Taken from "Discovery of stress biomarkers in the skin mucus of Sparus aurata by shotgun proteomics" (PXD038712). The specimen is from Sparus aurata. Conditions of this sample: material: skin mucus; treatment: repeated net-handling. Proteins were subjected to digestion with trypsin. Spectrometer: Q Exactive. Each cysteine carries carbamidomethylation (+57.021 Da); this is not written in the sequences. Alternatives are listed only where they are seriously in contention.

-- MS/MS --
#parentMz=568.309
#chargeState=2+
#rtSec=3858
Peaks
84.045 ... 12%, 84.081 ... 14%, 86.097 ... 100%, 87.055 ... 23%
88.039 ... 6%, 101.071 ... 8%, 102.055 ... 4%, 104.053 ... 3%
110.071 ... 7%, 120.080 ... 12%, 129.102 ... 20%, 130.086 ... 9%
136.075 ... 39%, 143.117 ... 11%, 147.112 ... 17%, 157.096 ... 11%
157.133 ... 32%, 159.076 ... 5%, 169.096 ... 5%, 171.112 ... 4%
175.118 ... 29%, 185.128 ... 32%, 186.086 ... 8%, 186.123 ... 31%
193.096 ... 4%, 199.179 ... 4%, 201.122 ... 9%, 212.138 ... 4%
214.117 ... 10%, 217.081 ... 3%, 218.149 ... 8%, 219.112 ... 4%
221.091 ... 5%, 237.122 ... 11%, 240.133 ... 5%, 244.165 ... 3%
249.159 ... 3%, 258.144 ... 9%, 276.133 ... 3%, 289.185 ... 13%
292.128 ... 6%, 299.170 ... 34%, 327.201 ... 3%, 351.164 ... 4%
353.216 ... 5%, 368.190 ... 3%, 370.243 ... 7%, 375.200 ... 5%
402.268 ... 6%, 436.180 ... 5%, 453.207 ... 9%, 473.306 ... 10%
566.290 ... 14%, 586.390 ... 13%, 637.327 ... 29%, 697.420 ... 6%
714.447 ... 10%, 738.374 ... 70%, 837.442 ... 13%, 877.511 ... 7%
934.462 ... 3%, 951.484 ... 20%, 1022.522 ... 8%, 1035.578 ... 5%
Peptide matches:
1. LANVTAIYDR (99%)
Calculated mass: 1134.6033 Da; Cleavages seen: 8 of 9; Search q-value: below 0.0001; From protein: Pre-mRNA-processing factor 39 (PRPF39, A0A671YNW2); Measured neutral mass: 1134.603 Da; Stretches of unproven order: Y8-D9
Peak annotations: 86.10 -> Imm-L/I, 87.06 -> Imm-N, 88.04 -> Imm-D, 136.08 -> Imm-Y, 157.13 -> a2, 175.12 -> y1, 185.13 -> b2, 186.09 -> int(AN), 186.12 -> int(NV-CO), 201.12 -> int(VT), 214.12 -> int(NV), 299.17 -> b3, 436.18 -> y3-NH3, 453.21 -> y3, 566.29 -> y4, 637.33 -> y5, 738.37 -> y6, 837.44 -> y7, 934.46 -> y8-NH3, 951.48 -> y8, 1022.52 -> y9
Probable second peptide in the scan: VGTYQLAIAAK, charge 2, m/z 567.83; its peaks: 147.11 -> y1, 157.10 -> b2, 218.15 -> y2, 258.14 -> b3, 289.19 -> y3, 402.27 -> y4, 473.31 -> y5, 586.39 -> y6, 714.45 -> y7, 877.51 -> y8, 1035.58 -> y10